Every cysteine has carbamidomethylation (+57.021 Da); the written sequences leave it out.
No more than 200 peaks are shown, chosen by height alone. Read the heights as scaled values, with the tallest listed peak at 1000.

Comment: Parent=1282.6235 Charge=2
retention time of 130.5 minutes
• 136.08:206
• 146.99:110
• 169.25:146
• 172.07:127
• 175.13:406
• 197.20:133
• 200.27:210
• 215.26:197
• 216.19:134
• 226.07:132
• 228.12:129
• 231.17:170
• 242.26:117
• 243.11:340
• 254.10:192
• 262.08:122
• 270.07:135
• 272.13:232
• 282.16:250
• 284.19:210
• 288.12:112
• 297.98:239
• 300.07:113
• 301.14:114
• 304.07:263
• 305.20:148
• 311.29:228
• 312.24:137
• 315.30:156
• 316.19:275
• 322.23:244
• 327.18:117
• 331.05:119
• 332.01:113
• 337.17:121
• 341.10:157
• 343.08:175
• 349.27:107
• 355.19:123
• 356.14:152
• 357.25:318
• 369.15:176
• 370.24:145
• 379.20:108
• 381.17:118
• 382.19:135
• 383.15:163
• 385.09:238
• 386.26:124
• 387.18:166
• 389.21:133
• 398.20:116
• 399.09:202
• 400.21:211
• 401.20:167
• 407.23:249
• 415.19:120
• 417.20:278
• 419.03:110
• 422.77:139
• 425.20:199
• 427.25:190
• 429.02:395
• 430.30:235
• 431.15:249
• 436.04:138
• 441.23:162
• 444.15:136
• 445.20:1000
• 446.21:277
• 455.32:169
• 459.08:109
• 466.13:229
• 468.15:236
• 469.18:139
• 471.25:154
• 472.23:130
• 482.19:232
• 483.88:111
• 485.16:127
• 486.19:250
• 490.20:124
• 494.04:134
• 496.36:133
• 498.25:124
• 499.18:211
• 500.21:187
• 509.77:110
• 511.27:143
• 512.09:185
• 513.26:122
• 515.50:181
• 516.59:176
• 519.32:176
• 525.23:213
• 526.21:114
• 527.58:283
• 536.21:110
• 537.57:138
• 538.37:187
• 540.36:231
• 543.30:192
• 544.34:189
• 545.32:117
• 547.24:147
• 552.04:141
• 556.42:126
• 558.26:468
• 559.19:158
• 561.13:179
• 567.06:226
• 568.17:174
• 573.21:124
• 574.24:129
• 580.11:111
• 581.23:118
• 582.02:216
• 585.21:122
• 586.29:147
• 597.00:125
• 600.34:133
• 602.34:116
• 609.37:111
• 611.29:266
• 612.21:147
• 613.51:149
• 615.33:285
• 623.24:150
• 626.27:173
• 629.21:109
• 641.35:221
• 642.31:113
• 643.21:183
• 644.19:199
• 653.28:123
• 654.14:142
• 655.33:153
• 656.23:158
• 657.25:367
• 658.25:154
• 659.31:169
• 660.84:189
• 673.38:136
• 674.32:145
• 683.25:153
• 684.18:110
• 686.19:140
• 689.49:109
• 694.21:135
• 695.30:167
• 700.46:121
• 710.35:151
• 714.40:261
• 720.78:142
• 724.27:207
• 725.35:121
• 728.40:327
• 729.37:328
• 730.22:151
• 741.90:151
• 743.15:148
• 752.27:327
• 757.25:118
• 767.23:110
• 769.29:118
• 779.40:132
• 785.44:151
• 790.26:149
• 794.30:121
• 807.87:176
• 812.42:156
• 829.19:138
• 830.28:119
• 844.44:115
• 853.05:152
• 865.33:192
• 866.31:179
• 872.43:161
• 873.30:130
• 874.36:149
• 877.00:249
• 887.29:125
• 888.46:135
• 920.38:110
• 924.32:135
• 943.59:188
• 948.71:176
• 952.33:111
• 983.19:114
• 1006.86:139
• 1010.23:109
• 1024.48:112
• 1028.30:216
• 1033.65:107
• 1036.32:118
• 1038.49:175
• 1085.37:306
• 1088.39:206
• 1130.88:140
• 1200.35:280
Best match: AALTEGLEVM(+15.99)GIYDGYLGLYEDR
Certainty: 90%
PTMs: oxidation on M10 | Mass error: +6.7 ppm | Matched intensity: 12% | Bond coverage: 14 of 22 | Observed mass: 2563.232 Da | Stretches of unproven order: A1-T4, V9-G11, I12-Y13, L19-Y20, E21-D22
What each peak is: 136.08 [immonium Y], 175.13 [y1], 228.12 [a3], 357.25 [b4], 419.03 [y3], 468.15 [b5-H2O], 486.19 [b5], 525.23 [b6-H2O], 543.30 [b6], 656.23 [b7], 695.30 [y5], 752.27 [y6], 785.44 [b8], 865.33 [y7], 1028.30 [y8], 1085.37 [y9], 1088.39 [b11], 1200.35 [y10]

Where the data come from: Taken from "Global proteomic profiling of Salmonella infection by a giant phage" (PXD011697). The sample was obtained from Salmonella phage SPN3US. Sample conditions: material: cells; medium: M9CA medium with glucose. The enzyme used for digestion was trypsin. MS used: Orbitrap Fusion Lumos. The fragment scans are low resolution (about ±0.5 m/z).